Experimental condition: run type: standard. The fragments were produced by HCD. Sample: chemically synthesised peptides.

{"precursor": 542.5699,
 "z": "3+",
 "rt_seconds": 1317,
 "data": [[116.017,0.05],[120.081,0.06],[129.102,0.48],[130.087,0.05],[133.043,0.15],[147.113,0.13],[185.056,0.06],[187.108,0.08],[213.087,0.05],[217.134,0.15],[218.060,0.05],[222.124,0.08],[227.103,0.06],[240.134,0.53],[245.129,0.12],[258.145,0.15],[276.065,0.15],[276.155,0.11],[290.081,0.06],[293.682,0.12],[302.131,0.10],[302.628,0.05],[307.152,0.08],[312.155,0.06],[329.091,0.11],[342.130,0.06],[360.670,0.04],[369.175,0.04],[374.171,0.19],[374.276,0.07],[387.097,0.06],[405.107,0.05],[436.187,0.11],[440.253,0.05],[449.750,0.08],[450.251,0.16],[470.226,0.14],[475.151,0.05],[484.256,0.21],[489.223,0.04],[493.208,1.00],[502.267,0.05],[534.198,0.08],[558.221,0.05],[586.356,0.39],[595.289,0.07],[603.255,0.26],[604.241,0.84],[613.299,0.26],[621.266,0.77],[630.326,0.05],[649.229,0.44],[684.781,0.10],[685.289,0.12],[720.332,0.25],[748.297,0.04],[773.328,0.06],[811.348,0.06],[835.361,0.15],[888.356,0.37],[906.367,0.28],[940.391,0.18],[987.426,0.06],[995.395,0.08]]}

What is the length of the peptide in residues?
It contains 13 residues.

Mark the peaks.
y1 +K: 147.113
y2 +E: 276.155
y3 +C(+57.02): 436.187
y4 +G: 493.208
y5 +Q: 621.266
y6 +V: 720.332
y6^2: 360.670
y7 +D: 835.361
y8 +C(+57.02): 995.395
y11^2 +PFE: 684.781
b2 +EK: 258.145
b4 +PF: 502.267
b7 +EC(+57.02)D: 906.367
y1-18: 129.102
y1-17: 130.087
y5-18: 603.255
y5-17: 604.241
y5-18^2: 302.131
b2-18: 240.134
b4-18: 484.256
b5-18: 613.299
b5-18^2: 307.152
b6-18: 773.328
b7-18: 888.356
b8-18: 987.426
int. PF-28: 217.134
int. GC(+57.02): 218.060
int. PF: 245.129
int. C(+57.02)D: 276.065
int. EC(+57.02): 290.081
int. PFE: 374.171
int. EC(+57.02)D-18: 387.097
int. EC(+57.02)D: 405.107
int. PFEC(+57.02): 534.198
int. PFEC(+57.02)D: 649.229
int. PFEC(+57.02)DV: 748.297
imm. F: 120.081
imm. C(cam): 133.043
y11^2 isotope: 685.289

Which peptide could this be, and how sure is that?
EKPFEC(+57.02)DVQGC(+57.02)EK
Confidence in the match: very strong, 99%
Competing matches: n/a

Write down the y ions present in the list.
y1, y2, y3, y4, y5, y6, y7, y8 and y11.

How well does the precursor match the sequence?
That is an error of +1.1 ppm, since the calculated m/z is 542.5693.

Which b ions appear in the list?
b2, b4 and b7.

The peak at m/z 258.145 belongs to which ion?
m/z 258.145 is assigned as b2, that is, the first 2 residues (EK), charge 1+.